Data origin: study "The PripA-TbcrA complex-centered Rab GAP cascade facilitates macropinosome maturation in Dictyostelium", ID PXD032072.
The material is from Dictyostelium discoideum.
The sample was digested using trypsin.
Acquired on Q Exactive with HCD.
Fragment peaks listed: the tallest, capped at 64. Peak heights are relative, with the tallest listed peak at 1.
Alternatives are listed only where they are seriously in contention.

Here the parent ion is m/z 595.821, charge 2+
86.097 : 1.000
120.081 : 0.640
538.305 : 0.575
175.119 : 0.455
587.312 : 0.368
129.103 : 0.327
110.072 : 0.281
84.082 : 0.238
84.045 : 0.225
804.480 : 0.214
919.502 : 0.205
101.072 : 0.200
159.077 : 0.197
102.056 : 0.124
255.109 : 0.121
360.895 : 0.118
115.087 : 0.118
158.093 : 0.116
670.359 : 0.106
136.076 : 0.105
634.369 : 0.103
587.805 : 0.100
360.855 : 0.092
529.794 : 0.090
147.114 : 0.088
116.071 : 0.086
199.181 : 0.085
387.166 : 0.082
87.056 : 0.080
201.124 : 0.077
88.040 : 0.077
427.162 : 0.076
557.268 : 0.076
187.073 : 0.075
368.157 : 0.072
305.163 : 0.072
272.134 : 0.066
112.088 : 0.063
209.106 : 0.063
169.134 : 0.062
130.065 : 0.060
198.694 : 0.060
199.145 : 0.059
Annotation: 175.119 [y1 +R], 634.369 [y5], 804.480 [y7 +GI], 919.502 [y8 +D], 538.305 [y9++ +R], 272.134 [b2 +DR], 387.166 [b3 +D], 557.268 [b5 +GI], 670.359 [b6 +L], 158.093 [y1-NH3], 305.163 [y2-NH3], 529.794 [y9-NH3++], 255.109 [b2-NH3], 427.162 [b4-NH3], 88.040 [a1], 587.312 [precursor-NH3++], 84.045 [immonium Q-NH3], 86.097 [immonium L/I], 101.072 [immonium Q], 112.088 [immonium R-NH3], 120.081 [immonium F]
Proposed sequence: DRDGILQAFR [99%]
PTMs: none; Share of listed intensity explained: 66%; Bond coverage: 6 of 9; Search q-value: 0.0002; Source protein: RNA helicase (ifdA, P90529); Residues: 299-308; Precursor neutral mass: 1189.627 Da